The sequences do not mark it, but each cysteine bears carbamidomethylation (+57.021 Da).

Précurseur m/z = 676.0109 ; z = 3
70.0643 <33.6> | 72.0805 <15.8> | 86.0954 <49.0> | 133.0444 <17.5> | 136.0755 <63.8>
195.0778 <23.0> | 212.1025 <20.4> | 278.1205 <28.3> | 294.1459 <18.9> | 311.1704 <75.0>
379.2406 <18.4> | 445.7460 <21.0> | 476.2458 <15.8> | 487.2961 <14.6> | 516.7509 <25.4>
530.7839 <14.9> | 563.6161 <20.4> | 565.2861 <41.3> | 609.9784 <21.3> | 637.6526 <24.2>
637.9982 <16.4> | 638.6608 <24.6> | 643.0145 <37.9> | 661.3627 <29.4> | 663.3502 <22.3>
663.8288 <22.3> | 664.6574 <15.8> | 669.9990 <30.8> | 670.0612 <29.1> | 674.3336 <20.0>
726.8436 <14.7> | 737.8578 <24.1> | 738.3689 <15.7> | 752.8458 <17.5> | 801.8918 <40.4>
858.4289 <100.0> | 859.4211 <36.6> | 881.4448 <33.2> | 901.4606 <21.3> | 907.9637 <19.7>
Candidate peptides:
1. LCAGAARREGGSLGPPSGAGGK | uncertain, 60%
Precursor neutral mass: 2025.011 Da
Ions assigned:
m/z 70.0643: Imm-P
m/z 86.0954: Imm-L/I
m/z 133.0444: Imm-C(cam)
m/z 476.2458: y6
m/z 663.8288: y15^2+
m/z 669.9990: parent-18^3+

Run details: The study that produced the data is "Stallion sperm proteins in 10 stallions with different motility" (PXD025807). This sample is of Equus caballus origin. Sperm proteins digested with trypsin; peptides separated on an AdvanceBio Peptide Mapping C18 column (65 min acetonitrile gradient) and analysed on an Agilent Q-TOF in positive ESI with auto MS/MS, label-free. Recorded for this sample: material: spermatozoa; method: reversed-phase UHPLC, positive ESI, Q-TOF, auto MS/MS, label-free. The peptides come from proteins digested with trypsin. Fragmentation technique: CID.